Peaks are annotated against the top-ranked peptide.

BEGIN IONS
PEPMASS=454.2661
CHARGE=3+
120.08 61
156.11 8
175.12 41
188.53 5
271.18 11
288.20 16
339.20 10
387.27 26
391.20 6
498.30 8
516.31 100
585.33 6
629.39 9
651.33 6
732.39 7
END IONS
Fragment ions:
| m/z | ion |
|---|---|
| 120.08 | immonium F |
| 175.12 | y1 |
| 271.18 | y2-NH3 |
| 288.20 | y2 |
| 339.20 | b3-H2O |
| 387.27 | y3 |
| 498.30 | y4-H2O |
| 516.31 | y4 |
| 585.33 | b5 |
| 629.39 | y5 |
| 732.39 | b6 |
Putative peptide: DKLLDFIEVLR
Confidence in the match: high, 99%
Formula: C63H105N15O18; Calculated monoisotopic mass: 1359.7762 Da; Error: +0.2 ppm; Explained intensity: 92%; Bond coverage: 6 of 10; Taxon: Bacillus subtilis

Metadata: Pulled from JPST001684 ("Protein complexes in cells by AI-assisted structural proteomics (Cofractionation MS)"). Species: Bacillus subtilis subsp. subtilis str. 168. Conditions of this sample: strain: 168. For digestion, trypsin was used. Acquisition was done on Q Exactive.